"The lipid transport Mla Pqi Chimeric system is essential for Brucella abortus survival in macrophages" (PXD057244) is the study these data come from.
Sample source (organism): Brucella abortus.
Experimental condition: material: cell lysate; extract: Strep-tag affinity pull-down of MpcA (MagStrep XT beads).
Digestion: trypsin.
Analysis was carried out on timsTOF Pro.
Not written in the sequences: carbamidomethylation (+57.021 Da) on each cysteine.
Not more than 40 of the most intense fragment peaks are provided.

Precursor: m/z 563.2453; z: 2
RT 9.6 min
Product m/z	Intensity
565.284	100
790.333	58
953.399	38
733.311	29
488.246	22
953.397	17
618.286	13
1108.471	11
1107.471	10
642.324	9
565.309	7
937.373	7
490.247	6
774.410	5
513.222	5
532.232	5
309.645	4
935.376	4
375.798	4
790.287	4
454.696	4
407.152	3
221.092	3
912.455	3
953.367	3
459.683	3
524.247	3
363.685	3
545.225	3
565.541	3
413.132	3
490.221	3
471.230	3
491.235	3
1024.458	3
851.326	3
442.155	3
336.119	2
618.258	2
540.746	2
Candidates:
#1 TAYGDEENAR	90%
Molecular formula: C45H68N14O20
Calculated monoisotopic mass: 1124.4734 Da
Error: +2.3 ppm
Cleavages seen: 4 of 9
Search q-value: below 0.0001
Protein: Hypothetical oxidoreductase (BruAb2_0263, Q579I6)
Neutral mass: 1124.476 Da
Assignments: 309.645 = y_5++, 336.119 = int YGD, 471.230 = y_4-H2O, 618.286 = y_5, 733.311 = y_6, 790.333 = y_7, 953.397 = y_8